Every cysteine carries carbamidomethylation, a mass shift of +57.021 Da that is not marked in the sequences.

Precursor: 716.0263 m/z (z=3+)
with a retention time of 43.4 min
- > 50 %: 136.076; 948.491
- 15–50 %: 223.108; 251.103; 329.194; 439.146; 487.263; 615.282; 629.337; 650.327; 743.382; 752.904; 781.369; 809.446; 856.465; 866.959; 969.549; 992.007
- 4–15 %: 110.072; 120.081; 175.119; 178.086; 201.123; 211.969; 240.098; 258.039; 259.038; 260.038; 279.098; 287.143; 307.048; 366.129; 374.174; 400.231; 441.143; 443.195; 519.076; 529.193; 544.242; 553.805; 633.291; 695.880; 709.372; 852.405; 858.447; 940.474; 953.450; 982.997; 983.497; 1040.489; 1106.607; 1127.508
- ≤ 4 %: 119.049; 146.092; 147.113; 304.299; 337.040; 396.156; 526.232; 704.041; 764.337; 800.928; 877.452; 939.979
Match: YSYDLNGNLHLLNPGNSVR, 0.99
Molecular formula: C94H144N28O30
Precursor mass error: -1.5 ppm
Protein match: Teneurin-2 (TENM2, Q9NT68)
Position in protein: 2224-2242
Marked peaks: y1 at 175.119, y6 at 629.337, y7 at 743.382, y8 at 856.465, y9 at 969.549, y10 at 1106.607, y10++ at 553.805, y13++ at 695.880, y14++ at 752.904, y15++ at 809.446, y16++ at 866.959, y17++ at 948.491, y18++ at 992.007, b2 at 251.103, b4 at 529.193, y15-NH3++ at 800.928, y16-NH3++ at 858.447, y17-NH3++ at 939.979, y18-H2O++ at 982.997, y18-NH3++ at 983.497, b3-H2O at 396.156, a2 at 223.108, internal-YD at 279.098, internal-SYD at 366.129, Imm-H at 110.072, Imm-Y at 136.076

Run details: Sample species: Homo sapiens. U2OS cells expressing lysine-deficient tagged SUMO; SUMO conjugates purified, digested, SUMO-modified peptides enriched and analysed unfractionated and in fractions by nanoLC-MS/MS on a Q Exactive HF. Sample details: strain: U2OS; material: cells; method: Q Exactive HF; fraction: F5. Digestion enzyme: trypsin. Spectra were acquired by HCD fragmentation.